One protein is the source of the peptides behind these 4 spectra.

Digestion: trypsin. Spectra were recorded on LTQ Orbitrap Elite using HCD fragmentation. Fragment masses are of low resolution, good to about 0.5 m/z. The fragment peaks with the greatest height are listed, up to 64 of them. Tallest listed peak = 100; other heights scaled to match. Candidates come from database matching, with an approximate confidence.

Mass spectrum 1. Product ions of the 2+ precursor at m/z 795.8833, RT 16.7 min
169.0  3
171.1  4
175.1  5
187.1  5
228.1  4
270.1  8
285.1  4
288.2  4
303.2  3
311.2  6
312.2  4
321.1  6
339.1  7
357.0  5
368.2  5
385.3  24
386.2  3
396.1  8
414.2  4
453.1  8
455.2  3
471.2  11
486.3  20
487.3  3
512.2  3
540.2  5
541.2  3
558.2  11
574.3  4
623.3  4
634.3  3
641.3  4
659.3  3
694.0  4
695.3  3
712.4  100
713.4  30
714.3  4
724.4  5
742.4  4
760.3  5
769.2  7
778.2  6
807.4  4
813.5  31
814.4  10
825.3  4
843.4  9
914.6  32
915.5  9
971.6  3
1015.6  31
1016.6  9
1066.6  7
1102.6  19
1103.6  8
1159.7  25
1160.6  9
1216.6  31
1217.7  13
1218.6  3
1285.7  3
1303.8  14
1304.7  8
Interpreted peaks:
m/z 175.1: y1 +R
m/z 385.3: y3 +PL
m/z 486.3: y4 +T
m/z 712.4: y6 +PE
m/z 813.5: y7 +T
m/z 914.6: y8 +T
m/z 1015.6: y9 +T
m/z 1102.6: y10 +S
m/z 1159.7: y11 +G
m/z 1216.6: y12 +G
m/z 1303.8: y13 +S
m/z 187.1: b2 +EG
m/z 288.2: b3 +T
m/z 270.1: b3-H2O
m/z 414.2: b5-H2O
m/z 471.2: b6-H2O
m/z 558.2: b7-H2O
m/z 659.3: b8-H2O
m/z 760.3: b9-H2O
m/z 386.2: y3 M+1
m/z 487.3: y4 M+1
m/z 713.4: y6 M+1
m/z 814.4: y7 M+1
m/z 915.5: y8 M+1
m/z 1016.6: y9 M+1
m/z 1103.6: y10 M+1
m/z 1160.6: y11 M+1
m/z 1217.7: y12 M+1
m/z 1304.7: y13 M+1
Shortlist:
1. EGTSGGSTTTPETPLR 99%

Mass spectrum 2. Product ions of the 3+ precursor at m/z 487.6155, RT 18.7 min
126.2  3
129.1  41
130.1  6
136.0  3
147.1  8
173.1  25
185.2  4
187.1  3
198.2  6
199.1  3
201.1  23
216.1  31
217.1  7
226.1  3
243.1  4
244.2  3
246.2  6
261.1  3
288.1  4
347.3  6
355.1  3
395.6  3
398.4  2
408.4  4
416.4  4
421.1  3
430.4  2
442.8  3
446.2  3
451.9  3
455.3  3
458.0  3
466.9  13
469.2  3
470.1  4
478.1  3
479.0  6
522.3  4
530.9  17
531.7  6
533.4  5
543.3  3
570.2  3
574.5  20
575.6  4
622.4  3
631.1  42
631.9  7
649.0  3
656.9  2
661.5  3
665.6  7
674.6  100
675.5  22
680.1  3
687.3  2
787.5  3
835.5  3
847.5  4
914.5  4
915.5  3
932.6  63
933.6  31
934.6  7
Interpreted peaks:
m/z 147.1: y1 +K
m/z 246.2: y2 +V
m/z 347.3: y3 +T
m/z 446.2: y4 +V
m/z 533.4: y5 +S
m/z 661.5: y6 +Q
m/z 835.5: y8 +SS
m/z 932.6: y9 +P
m/z 466.9: y9++
m/z 530.9: y10++ +K
m/z 574.5: y11++ +S
m/z 631.1: y12++ +L
m/z 674.6: y13++ +S
m/z 201.1: b2 +IS
m/z 129.1: y1-H2O
m/z 173.1: a2
m/z 933.6: y9 M+1
Shortlist:
1. ISLSKPSSQSVTVK 99%

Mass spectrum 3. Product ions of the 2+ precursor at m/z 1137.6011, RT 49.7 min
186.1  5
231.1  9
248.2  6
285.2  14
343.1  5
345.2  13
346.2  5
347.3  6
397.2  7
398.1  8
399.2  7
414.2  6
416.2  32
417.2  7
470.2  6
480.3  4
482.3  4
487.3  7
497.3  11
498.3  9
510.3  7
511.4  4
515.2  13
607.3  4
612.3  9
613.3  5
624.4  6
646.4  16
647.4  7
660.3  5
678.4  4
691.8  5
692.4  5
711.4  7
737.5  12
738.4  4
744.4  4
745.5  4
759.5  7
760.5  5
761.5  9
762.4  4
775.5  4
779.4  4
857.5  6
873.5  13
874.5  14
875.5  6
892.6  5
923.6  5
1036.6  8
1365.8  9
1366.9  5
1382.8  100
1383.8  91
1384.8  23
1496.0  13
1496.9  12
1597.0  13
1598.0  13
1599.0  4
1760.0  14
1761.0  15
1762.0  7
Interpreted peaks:
m/z 248.2: y2 +TK
m/z 347.3: y3 +V
m/z 646.4: y6 +GEI
m/z 759.5: y7 +I
m/z 873.5: y8 +N
m/z 1382.8: y13
m/z 1496.0: y14 +L
m/z 1597.0: y15 +T
m/z 1760.0: y16 +Y
m/z 231.1: b2 +TE
m/z 345.2: b3 +N
m/z 416.2: b4 +A
m/z 515.2: b5 +V
m/z 678.4: b6 +Y
m/z 779.4: b7 +T
m/z 892.6: b8 +L
m/z 1365.8: y13-NH3
m/z 398.1: b4-H2O
m/z 497.3: b5-H2O
m/z 660.3: b6-H2O
m/z 761.5: b7-H2O
m/z 874.5: b8-H2O
m/z 487.3: a5
m/z 417.2: b4 M+1
m/z 647.4: y6 M+1
m/z 1366.9: y13-NH3 M+1
m/z 1383.8: y13 M+1
m/z 1496.9: y14 M+1
m/z 1598.0: y15 M+1
m/z 1761.0: y16 M+1
Shortlist:
1. TENAVYTLPANNINIGEIVTK 99%

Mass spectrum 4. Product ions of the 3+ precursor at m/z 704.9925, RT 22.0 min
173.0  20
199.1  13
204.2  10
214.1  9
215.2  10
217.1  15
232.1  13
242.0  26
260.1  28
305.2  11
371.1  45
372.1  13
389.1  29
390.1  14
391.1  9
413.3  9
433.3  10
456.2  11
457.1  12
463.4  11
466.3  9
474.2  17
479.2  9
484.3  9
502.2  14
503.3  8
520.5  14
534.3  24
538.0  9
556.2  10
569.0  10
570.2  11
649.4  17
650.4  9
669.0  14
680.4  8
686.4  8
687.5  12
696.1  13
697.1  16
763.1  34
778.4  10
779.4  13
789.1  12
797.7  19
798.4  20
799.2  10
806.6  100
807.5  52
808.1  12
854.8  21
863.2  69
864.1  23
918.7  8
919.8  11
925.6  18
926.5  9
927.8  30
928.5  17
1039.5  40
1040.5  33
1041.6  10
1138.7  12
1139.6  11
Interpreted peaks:
m/z 204.2: y2 +GK
m/z 305.2: y3 +T
m/z 433.3: y4 +K
m/z 217.1: y4++
m/z 534.3: y5 +T
m/z 649.4: y6 +D
m/z 778.4: y7 +E
m/z 925.6: y8 +F
m/z 463.4: y8++
m/z 1039.5: y9 +N
m/z 520.5: y9++
m/z 1138.7: y10 +V
m/z 763.1: y14++
m/z 806.6: y15++ +S
m/z 863.2: y16++ +I
m/z 927.8: y17++ +E
m/z 173.0: b2 +DG
m/z 260.1: b3 +S
m/z 389.1: b4 +E
m/z 502.2: b5 +I
m/z 242.0: b3-H2O
m/z 371.1: b4-H2O
m/z 484.3: b5-H2O
m/z 479.2: b10-H2O++
m/z 232.1: a3
m/z 474.2: a5
m/z 538.0: b11++ or y15+++
m/z 372.1: b4-H2O M+1
m/z 650.4: y6 M+1
m/z 926.5: y8 M+1
m/z 1040.5: y9 M+1
m/z 1139.6: y10 M+1
Shortlist:
1. DGSEISNGNTVNFEDTKTGK 99%

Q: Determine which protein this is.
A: Na-Ca exchanger/integrin-beta4 (Ccel_2489, B8I652, Ruminiclostridium cellulolyticum).